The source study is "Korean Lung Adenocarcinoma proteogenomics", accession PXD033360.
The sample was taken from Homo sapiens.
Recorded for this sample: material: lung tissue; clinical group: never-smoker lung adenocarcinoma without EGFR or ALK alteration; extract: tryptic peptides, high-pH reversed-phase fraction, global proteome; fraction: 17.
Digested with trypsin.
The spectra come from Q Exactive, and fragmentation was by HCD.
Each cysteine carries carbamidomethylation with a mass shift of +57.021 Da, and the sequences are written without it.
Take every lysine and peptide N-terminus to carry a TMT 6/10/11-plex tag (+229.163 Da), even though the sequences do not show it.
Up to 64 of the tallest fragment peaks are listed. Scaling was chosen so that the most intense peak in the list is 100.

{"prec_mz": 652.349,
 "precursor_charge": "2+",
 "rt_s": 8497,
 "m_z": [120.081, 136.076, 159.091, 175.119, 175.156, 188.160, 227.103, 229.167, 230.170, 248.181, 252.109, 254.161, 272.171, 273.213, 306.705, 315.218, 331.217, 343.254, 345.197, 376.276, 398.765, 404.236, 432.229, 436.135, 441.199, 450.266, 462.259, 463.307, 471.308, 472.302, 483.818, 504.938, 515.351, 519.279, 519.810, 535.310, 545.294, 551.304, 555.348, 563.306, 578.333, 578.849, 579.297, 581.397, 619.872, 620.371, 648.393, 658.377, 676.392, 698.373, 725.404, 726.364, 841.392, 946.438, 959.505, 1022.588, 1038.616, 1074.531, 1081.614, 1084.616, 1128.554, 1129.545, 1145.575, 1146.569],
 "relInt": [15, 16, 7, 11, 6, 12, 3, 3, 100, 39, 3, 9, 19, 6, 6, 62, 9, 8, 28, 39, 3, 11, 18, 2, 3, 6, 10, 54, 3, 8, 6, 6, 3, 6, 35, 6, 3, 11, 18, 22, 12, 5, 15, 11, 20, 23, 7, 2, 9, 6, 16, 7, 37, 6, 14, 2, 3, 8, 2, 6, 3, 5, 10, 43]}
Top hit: DSFFDSK
P(correct): 0.99
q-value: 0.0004
Protein: Anoctamin-1 (ANO1, Q5XXA6)
Position in protein: 238-244
Taxon: Homo sapiens
Fragment assignments: 376.276 [y1], 463.307 [y2], 578.333 [y3], 725.404 [y4], 959.505 [y6], 345.197 [b1], 432.229 [b2], 579.297 [b3], 726.364 [b4], 841.392 [b5], 404.236 [a2], 551.304 [a3], 698.373 [a4], 120.081 [F immonium], 230.170 [whole tag]